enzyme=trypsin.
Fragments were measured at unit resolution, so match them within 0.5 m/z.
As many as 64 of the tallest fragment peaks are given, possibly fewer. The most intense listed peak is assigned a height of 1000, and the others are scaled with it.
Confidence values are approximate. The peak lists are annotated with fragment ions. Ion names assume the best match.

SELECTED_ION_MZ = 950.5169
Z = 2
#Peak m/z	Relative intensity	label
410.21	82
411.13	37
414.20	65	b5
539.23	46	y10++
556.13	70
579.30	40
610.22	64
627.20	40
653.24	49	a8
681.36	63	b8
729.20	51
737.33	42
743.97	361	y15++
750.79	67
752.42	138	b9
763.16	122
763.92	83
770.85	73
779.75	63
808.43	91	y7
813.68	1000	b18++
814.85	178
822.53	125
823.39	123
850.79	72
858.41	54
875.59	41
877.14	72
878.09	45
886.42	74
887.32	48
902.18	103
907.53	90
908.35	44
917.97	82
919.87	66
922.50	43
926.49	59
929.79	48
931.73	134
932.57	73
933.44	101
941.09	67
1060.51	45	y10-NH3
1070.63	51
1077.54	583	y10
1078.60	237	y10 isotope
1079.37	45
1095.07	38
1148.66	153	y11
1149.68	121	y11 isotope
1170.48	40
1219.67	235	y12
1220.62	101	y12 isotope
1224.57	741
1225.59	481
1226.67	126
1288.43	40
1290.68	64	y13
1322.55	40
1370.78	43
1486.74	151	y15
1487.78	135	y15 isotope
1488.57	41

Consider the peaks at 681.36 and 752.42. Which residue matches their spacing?
The separation is 71.06, consistent with alanine (A) at residue mass 71.04.

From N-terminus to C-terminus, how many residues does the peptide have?
A total of 20 residues.

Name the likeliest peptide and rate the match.
* AEAAAPVAAAPATPHAEVKK	very strong

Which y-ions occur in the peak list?
y7, y10, y11, y12, y13 and y15.

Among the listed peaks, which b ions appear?
b5, b8, b9 and b18.

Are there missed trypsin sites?
1, after K19.